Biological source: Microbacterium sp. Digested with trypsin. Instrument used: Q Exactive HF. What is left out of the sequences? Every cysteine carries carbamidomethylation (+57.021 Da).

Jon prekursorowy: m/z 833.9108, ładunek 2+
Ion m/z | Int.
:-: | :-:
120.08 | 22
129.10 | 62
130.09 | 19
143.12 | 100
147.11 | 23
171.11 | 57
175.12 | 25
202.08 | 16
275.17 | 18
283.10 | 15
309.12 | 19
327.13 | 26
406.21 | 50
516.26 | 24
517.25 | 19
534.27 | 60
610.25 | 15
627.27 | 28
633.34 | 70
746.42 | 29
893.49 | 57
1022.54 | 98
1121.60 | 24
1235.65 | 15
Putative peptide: ETNSNVEFLVQMQK - confident, 99%
Modifications: none; Calculated mass: 1665.8032 Da; Error: +2.3 ppm; Bonds covered: 10 of 13; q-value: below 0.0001; Protein: Transcription termination factor Rho (rho, A0A4Y4B8I8); Protein positions: 606-619; Measured neutral mass: 1665.807 Da
Assignments: 1022.54 (y8), 633.34 (y5), 129.10 (y1-H2O), 534.27 (y4), 893.49 (y7), 406.21 (y3), 746.42 (y6), 627.27 (b6-H2O), 327.13 (b3-H2O), 1121.60 (y9), 516.26 (y4-H2O), 147.11 (y1), 120.08 (imm F), 130.09 (y1-NH3), 517.25 (y4-NH3), 275.17 (y2), 202.08 (int NS), 1235.65 (y10)